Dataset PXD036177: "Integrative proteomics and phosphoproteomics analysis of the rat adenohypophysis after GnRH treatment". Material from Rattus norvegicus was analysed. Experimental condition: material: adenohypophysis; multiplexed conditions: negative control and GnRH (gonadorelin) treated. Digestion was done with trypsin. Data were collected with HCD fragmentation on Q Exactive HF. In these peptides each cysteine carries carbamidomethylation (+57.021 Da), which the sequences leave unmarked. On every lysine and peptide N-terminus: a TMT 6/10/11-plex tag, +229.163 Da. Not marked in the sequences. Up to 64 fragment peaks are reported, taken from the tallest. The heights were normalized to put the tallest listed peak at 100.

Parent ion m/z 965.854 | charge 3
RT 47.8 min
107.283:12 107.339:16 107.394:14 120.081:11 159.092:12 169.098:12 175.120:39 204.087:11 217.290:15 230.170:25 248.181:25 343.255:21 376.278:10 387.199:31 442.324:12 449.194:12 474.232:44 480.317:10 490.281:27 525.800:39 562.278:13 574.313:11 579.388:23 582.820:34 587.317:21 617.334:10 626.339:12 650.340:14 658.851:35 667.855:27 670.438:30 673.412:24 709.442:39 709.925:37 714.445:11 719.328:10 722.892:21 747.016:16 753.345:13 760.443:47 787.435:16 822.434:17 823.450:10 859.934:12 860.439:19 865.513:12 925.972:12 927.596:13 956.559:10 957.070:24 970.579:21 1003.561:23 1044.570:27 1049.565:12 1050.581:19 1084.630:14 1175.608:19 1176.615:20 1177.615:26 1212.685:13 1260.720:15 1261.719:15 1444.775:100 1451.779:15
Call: HLVTGQNANSTVPAVQNLLFLCGGR [0.98]
Modified residues: only the fixed ones
Molecular formula: C123[13C]4H208N37[15N]O37S
Monoisotopic mass: 2894.5388 Da
Bond coverage: 14 of 24
Neutral mass: 2894.540 Da
Stretches of unproven order: H1-L2, T4-Q6, T11-V12, P13-V15, N17-L18, L19-F20, C22-G24
Peaks accounted for:
- 120.081: immonium F
- 175.120: y(1)
- 230.170: cleaved tag
- 449.194: y(4)
- 480.317: b(2)
- 490.281: b(7)^2
- 525.800: b(8)^2
- 562.278: y(5)
- 574.313: b(9)-NH3^2
- 579.388: b(3)
- 582.820: b(9)^2
- 617.334: b(10)-H2O^2
- 626.339: b(10)^2
- 667.855: b(11)-H2O^2
- 722.892: y(13)^2
- 822.434: y(7)
- 865.513: b(6)
- 1049.565: y(9)
- 1050.581: b(8)
- 1177.615: y(10)
- 1444.775: y(13)
- 1451.779: b(12)